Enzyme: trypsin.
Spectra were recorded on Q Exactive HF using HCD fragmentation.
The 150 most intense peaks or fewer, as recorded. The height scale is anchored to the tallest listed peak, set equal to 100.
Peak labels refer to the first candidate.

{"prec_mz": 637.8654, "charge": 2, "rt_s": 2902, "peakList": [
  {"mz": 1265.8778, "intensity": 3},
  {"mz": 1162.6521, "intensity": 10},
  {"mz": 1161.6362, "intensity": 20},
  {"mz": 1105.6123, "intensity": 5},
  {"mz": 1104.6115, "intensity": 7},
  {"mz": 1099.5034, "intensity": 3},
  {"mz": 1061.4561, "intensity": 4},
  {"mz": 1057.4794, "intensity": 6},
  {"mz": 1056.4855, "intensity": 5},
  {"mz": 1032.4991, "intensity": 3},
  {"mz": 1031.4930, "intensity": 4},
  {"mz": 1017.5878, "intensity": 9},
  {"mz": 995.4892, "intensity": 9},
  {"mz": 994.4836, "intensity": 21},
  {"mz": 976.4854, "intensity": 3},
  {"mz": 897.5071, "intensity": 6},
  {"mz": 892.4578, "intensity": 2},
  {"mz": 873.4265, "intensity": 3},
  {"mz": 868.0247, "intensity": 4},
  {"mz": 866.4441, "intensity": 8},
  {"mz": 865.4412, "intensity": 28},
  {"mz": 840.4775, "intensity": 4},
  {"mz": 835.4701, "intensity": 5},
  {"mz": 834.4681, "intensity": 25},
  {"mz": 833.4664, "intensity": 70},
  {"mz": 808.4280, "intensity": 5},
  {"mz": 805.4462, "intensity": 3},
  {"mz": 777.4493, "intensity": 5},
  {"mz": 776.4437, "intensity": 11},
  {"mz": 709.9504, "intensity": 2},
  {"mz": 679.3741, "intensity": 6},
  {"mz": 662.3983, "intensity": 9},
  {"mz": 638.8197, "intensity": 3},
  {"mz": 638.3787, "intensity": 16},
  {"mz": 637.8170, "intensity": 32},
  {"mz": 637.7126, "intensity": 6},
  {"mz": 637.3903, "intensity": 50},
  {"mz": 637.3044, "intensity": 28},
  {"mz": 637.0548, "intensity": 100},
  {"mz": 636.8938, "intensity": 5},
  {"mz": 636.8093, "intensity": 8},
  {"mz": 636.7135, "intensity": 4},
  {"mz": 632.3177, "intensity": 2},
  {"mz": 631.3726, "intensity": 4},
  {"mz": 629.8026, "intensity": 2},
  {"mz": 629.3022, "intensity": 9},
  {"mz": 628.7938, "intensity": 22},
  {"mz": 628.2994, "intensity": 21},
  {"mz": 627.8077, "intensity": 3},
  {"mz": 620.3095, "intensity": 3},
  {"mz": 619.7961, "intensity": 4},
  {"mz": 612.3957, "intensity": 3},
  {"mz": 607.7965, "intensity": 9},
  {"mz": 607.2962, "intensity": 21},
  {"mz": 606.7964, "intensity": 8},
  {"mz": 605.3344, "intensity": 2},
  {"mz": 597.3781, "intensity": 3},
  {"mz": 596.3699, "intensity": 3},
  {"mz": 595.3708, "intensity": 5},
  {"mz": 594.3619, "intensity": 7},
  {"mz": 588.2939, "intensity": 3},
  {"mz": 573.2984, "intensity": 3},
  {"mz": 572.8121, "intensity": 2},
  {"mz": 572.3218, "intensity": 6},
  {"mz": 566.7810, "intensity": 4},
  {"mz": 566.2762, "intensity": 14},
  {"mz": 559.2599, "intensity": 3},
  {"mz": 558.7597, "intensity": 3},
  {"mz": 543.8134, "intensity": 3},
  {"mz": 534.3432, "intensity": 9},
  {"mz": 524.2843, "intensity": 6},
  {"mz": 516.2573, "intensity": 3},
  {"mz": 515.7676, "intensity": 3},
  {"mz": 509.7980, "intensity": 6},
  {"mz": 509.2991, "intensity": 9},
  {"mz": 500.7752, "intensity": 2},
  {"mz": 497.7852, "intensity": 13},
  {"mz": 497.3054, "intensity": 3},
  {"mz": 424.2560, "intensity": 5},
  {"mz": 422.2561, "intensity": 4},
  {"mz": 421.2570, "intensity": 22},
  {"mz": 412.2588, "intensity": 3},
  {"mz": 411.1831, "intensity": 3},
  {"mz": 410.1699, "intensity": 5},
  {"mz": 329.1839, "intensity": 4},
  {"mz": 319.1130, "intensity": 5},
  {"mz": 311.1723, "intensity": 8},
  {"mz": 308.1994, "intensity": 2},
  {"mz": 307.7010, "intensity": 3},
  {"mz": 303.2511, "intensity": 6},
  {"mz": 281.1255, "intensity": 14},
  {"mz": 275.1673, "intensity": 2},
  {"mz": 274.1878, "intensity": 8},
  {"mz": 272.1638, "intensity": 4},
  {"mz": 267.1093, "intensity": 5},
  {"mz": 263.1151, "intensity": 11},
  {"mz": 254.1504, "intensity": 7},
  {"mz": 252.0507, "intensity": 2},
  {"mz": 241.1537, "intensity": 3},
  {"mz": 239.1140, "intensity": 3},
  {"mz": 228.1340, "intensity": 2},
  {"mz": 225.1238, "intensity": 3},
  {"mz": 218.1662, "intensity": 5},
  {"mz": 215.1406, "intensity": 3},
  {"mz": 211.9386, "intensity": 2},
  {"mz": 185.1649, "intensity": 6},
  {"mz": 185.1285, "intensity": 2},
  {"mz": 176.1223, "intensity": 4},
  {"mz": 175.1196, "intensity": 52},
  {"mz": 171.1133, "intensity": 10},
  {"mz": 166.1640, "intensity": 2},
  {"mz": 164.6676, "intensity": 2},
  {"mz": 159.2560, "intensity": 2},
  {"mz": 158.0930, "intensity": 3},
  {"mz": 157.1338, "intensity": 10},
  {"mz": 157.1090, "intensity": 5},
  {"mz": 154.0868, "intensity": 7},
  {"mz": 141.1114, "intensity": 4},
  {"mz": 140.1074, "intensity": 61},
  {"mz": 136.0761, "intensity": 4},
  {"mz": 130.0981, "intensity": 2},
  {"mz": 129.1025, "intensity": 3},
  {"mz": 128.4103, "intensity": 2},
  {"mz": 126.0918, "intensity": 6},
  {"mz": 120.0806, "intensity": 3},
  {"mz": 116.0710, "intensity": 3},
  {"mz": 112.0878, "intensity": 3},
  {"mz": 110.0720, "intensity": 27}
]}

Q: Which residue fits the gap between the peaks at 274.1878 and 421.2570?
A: The gap amounts to 147.0692; the matching residue is phenylalanine (F) at residue mass 147.0684.

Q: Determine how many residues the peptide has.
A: It has 11 residues.

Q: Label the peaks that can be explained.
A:
112.0878  R-NH3 immonium
120.0806  F immonium
157.1090  y1-H2O
158.0930  y1-NH3
171.1133  b2
175.1196  y1
176.1223  y1 iso1
274.1878  y2
311.1723  internal GSK(prop)-H2O
329.1839  internal GSK(prop)
421.2570  y3
422.2561  y3 iso1
424.2560  b4-H2O
509.2991  y8^2
509.7980  y8^2 iso1
534.3432  y4
543.8134  y9-H2O^2
572.3218  y10-H2O^2
572.8121  y10-NH3^2
662.3983  y5
776.4437  y6
777.4493  y6 iso1
833.4664  y7
834.4681  y7 iso1
835.4701  y7 iso2
1017.5878  y8
1104.6115  y9
1105.6123  y9 iso1
1161.6362  y10

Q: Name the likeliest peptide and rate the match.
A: IGSK(prop)GNQIFVR, probable

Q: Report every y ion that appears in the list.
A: y1, y2, y3, y4, y5, y6, y7, y8, y9 and y10.